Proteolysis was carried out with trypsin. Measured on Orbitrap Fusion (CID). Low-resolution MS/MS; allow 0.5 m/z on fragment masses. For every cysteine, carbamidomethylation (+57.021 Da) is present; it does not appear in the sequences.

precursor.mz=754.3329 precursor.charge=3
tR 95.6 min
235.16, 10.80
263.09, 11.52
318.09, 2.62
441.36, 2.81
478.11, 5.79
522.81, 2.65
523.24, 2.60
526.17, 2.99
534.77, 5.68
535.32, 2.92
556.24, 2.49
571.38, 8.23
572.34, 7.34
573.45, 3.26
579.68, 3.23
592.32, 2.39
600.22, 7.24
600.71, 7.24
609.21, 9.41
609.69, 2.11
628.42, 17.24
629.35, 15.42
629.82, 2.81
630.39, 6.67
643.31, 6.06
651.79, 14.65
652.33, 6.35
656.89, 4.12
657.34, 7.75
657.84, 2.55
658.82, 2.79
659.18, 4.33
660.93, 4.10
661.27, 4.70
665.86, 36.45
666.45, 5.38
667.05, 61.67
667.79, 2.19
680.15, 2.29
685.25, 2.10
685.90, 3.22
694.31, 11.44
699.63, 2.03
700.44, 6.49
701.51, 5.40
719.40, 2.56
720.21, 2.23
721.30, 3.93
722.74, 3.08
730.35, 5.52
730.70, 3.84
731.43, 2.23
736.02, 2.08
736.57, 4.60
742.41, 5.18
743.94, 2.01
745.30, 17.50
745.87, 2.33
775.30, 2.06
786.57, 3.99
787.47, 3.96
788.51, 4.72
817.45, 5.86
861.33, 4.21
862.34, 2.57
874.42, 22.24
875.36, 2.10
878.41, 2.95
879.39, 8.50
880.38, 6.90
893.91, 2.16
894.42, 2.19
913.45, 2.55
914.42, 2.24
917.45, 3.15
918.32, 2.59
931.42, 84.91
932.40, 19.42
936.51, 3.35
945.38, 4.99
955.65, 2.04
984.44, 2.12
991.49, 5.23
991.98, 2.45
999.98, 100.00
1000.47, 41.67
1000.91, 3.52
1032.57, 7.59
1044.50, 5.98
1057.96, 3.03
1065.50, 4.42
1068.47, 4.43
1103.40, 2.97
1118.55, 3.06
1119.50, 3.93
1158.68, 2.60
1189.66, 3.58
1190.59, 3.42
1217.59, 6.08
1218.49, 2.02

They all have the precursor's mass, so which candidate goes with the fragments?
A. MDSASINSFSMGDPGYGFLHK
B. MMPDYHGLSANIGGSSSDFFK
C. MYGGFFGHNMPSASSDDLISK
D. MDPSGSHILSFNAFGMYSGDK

B: MMPDYHGLSANIGGSSSDFFK. Counting the matched b and y ions gives 4 for A, 28 for B, 10 for C and 6 for D.

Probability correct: 0.99
Annotated peaks: 999.98 [y19²⁺]; 931.42 [y9]; 667.05 [y19³⁺]; 665.86 [b12²⁺]; 874.42 [y8]; 932.40 [y9+i]; 263.09 [b2]; 694.31 [b13²⁺]; 235.16 [a2]; 609.21 [b11²⁺]; 1032.57 [b9]; 1217.59 [b11]; 643.31 [y5]; 1044.50 [y10]; 817.45 [y7]; 730.35 [y6]; 945.38 [b8]; 1103.40 [b10]; 441.36 [y3]; 1158.68 [y11]; 556.24 [y4]; 875.36 [y8+i]; 775.30 [b6]; 1218.49 [b11+i]